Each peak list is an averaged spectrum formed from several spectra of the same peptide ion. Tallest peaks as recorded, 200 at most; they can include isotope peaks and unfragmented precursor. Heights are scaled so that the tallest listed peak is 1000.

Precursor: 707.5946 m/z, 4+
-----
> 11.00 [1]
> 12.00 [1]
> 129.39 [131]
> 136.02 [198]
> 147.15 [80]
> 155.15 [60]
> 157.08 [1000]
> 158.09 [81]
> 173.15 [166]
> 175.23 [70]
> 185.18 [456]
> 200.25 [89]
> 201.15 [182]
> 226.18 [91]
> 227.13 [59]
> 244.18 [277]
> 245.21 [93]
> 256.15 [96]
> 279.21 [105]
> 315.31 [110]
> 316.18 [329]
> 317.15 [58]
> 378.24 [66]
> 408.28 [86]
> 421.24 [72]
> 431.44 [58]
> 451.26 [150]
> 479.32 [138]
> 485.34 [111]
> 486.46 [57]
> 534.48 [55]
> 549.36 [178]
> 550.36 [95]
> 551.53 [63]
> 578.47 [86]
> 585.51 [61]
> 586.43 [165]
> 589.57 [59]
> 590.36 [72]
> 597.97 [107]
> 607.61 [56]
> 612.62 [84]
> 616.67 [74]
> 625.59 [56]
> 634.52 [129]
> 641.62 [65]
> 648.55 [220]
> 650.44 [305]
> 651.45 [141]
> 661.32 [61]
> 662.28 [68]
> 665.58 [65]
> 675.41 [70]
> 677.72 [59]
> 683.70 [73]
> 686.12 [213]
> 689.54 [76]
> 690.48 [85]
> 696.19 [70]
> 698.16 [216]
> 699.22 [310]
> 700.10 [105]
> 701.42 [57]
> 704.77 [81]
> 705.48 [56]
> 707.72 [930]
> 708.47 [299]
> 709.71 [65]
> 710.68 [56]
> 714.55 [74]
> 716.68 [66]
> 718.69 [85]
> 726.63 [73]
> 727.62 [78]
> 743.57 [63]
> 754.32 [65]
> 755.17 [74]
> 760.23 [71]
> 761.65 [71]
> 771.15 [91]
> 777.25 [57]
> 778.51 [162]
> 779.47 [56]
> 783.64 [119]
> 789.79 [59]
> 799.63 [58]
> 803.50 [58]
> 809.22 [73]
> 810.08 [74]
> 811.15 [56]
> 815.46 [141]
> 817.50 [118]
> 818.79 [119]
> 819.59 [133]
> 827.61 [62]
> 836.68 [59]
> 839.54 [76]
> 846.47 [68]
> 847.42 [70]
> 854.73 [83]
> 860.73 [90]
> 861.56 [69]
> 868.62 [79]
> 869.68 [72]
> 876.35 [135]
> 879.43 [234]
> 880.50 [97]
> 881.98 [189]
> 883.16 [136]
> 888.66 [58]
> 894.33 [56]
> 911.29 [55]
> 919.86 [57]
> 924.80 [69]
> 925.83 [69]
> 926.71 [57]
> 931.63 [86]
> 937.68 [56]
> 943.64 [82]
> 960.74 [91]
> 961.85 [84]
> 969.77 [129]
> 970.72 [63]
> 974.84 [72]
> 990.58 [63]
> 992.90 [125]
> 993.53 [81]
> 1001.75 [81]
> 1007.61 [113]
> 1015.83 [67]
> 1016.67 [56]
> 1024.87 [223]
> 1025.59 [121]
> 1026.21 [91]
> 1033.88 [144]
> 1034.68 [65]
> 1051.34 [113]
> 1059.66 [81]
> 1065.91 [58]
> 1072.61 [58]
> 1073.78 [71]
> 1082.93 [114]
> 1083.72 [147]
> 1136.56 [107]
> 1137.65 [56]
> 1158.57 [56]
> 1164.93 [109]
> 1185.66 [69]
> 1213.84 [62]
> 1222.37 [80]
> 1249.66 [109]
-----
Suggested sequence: ALAEDYVQSDHLHVLEQTQTSM[Oxidation]APK
Match confidence: almost certain, 99%
Other candidates: none in contention
Mods: oxidation on M22
Matched intensity: 29%
Peak identities: 136.02 immonium Y, 147.15 y1, 157.08 a2, 185.18 b2, 226.18 y2-H2O, 244.18 y2, 256.15 b3, 315.31 y3, 549.36 y5, 650.44 y6, 651.45 y6 isotope, 743.57 y13²⁺, 778.51 y7, 779.47 y7 isotope, 815.46 y21³⁺, 846.47 b15²⁺, 868.62 y15²⁺, 879.43 y8, 880.50 y8 isotope, 969.77 y17²⁺, 1007.61 y9, 1025.59 b18²⁺, 1033.88 y18²⁺, 1136.56 y10, 1137.65 y10 isotope, 1164.93 y20²⁺, 1222.37 y21²⁺, 1249.66 y11

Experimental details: The sample originates from Zea mays. The data were collected using HCD fragmentation. Fragment masses are of low resolution, good to about 0.5 m/z.